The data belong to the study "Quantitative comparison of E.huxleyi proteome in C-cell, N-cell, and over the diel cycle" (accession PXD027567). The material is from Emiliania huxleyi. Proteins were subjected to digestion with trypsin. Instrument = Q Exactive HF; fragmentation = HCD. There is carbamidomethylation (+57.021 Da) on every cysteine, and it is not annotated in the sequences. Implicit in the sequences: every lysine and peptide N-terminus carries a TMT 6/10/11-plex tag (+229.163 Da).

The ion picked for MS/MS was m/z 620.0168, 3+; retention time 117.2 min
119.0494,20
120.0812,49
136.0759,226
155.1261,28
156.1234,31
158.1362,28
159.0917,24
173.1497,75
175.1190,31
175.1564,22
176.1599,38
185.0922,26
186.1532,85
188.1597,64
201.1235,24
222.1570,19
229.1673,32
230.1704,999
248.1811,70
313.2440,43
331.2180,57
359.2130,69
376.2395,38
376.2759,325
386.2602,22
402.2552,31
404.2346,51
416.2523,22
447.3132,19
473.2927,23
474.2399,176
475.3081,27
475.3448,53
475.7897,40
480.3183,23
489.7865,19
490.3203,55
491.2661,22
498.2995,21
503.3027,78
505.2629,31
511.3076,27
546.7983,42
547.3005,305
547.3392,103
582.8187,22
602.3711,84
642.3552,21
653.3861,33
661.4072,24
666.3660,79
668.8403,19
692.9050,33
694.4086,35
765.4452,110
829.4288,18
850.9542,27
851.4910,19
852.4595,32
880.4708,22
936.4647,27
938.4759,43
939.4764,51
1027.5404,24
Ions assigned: 376.2759 [y1] | 490.3203 [y2] | 547.3392 [y3] | 694.4086 [y4] | 765.4452 [y5] | 880.4708 [y6] | 1027.5404 [y7] | 692.9050 [y8++] | 359.2130 [b1] | 474.2399 [b2] | 416.2523 [b3++] | 489.7865 [b4++] | 547.3005 [b5++] | 582.8187 [b6++] | 473.2927 [y2-NH3] | 331.2180 [a1] | 120.0812 [Imm-F] | 230.1704 [intact tag]
Top candidate: EDKFDAFGNK
ID confidence: 99%
Modified residues: only the fixed ones
Chemical formula: C76[13C]12H135N16[15N]3O24
Share of listed intensity explained: 56%
Bonds covered: 9 of 9